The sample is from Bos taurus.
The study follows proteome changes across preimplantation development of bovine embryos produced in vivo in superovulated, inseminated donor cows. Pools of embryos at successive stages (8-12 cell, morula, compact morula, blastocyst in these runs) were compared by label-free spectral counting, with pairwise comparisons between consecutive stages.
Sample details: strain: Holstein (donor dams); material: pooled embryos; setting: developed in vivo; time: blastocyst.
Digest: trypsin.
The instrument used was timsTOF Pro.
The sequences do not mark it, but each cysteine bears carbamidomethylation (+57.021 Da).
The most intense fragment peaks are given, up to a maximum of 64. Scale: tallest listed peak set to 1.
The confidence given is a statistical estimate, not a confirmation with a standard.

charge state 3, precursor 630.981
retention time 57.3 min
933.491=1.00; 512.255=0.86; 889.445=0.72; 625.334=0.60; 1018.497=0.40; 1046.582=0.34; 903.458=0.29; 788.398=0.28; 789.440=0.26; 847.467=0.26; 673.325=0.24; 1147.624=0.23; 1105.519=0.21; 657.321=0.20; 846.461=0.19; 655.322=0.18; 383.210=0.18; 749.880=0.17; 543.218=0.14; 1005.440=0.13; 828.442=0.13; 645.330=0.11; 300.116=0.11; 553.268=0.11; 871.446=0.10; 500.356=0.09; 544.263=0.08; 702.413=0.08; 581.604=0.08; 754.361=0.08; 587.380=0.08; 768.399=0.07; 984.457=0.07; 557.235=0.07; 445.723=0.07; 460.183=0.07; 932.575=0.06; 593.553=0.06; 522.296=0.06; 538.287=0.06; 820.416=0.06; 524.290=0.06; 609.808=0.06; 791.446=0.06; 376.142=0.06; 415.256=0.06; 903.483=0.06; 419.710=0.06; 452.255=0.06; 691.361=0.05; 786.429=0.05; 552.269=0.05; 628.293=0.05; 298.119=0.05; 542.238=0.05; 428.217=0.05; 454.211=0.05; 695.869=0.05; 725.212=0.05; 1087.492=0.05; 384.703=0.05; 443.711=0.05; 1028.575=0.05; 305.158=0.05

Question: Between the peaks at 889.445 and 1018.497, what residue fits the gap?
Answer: The spacing comes out at 129.052. That corresponds to glutamate (E), residue mass 129.043.

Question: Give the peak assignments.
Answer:
383.210: y3 +AHR
512.255: y4 +E
625.334: y5 +L
788.398: y6 +Y
889.445: y7 +T
1018.497: y8 +E
1105.519: y9 +S
553.268: y9²⁺
609.808: y10²⁺ +L
673.325: b6
786.429: b7 +L
871.446: y7-H2O
1087.492: y9-H2O
544.263: y9-H2O²⁺
749.880: y13-H2O²⁺
542.238: b5-H2O
543.218: b5-NH3
655.322: b6-H2O
768.399: b7-H2O
984.457: b9-H2O
645.330: a6

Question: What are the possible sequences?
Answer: QM(+15.99)VQGLLSETYLEAHR 0.99